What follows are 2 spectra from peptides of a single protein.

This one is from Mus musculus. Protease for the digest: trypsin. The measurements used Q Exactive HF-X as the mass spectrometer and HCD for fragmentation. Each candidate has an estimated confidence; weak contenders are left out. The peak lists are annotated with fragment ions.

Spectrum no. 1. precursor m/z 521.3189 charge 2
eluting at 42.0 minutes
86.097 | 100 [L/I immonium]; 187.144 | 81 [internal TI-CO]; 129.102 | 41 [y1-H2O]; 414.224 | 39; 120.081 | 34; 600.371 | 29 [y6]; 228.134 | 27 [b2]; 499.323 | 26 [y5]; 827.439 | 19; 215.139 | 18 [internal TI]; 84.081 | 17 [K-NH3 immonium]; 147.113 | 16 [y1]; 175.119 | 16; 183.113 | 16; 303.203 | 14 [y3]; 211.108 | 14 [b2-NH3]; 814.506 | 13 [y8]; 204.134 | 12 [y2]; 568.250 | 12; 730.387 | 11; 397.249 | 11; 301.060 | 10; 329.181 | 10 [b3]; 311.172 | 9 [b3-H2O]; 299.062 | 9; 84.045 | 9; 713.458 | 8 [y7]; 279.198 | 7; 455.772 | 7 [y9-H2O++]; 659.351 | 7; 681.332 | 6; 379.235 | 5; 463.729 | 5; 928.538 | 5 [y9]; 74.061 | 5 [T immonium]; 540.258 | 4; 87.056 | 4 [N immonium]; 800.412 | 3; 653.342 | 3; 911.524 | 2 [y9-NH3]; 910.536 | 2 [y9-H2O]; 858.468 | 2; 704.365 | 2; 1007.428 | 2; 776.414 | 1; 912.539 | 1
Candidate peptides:
1. LNTITPVVGK (99%)

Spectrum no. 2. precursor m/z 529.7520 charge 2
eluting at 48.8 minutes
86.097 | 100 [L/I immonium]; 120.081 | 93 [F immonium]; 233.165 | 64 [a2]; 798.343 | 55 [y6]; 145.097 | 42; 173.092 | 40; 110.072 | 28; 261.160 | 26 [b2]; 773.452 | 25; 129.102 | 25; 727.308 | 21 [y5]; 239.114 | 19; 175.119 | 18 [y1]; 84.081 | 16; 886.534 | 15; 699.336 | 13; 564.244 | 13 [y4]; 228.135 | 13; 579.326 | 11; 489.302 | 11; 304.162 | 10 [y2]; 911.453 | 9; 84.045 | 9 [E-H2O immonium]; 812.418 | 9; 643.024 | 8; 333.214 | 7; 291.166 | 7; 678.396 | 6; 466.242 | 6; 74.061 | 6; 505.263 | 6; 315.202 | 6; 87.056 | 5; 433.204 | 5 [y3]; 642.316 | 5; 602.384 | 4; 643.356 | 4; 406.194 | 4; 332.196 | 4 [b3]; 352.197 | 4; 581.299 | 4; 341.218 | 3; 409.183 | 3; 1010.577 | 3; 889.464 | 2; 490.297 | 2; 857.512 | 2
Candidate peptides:
1. FLAYMEER (99%)
Probable co-eluting peptide: TALGNLGVSVK (2+, m/z 529.81): 173.092 -> b2, 333.214 -> y3, 489.302 -> y5, 602.384 -> y6, 773.452 -> y8, 886.534 -> y9

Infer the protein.
Chromodomain-helicase-DNA-binding protein 8 (Chd8, Q09XV5).